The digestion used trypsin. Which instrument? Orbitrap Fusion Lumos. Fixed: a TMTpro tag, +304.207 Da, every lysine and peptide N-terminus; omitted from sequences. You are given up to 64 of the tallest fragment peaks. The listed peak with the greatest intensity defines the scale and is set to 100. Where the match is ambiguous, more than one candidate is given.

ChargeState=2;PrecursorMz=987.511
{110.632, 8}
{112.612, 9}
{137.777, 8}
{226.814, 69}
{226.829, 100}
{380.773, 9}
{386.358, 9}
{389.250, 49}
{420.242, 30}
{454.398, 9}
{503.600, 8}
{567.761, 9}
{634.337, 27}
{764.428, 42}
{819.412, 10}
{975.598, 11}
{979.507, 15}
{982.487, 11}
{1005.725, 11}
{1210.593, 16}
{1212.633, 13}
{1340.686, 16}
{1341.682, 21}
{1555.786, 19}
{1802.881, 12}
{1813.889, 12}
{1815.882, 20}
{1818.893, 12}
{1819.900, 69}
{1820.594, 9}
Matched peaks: y3 at 389.25; y6 at 764.43; b1 at 420.24; b3 at 634.34; y11 13C at 1341.68; b8 at 1210.59; y11 at 1340.69; y10 at 1212.63; b6 at 982.49; b5 at 819.41
Ranked matches: {"DVDQGYLDFLDTLR": 0.99}
Calculated monoisotopic mass: 1973.0067 Da | Matched intensity: 35% | Bond coverage: 7 of 13 | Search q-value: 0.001